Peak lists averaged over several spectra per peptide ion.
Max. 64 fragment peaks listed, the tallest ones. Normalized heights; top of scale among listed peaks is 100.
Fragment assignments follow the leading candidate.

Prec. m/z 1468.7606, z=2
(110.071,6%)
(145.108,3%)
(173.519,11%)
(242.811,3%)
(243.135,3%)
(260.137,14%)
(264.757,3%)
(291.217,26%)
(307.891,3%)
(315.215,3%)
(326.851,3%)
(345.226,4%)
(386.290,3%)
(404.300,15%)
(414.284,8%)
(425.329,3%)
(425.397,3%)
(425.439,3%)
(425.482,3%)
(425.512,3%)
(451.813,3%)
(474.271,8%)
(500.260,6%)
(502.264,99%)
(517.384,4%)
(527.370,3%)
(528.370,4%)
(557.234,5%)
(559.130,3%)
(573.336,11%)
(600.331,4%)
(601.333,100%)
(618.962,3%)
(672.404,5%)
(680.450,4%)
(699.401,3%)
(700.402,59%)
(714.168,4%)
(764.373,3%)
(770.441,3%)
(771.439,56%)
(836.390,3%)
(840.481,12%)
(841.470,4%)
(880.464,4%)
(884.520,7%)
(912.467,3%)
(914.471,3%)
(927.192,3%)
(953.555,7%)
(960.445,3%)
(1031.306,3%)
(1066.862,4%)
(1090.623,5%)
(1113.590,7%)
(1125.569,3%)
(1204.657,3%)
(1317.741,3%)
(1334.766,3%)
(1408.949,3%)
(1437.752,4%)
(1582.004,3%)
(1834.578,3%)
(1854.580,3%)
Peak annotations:
imm. H 110.071
cleaved tag 145.108
internal IE 243.135
b1 260.137
y1 291.217
a2 345.226
y2-H2O 386.290
y2 404.300
a3 474.271
b3 502.264
y3 517.384
a4 573.336
b4 601.333
a5 672.404
y4 680.450
b5 700.402
b6 771.439
y5 840.481
y13-CH4SO++ 880.464
b7 884.520
y13++ 912.467
y6 953.555
y7 1090.623
b9 1113.590
y8 1204.657
y9 1317.741
Match: (itraq4)-DIEVVAINDPFM(ox)DLNHLC(cam)YLLK(itraq4) [99%]
Matched intensity: 78% | Backbone bonds with an ion: 16 of 21

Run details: The sample was sourced from Plasmodium falciparum. Tandem mass spectra were obtained by HCD.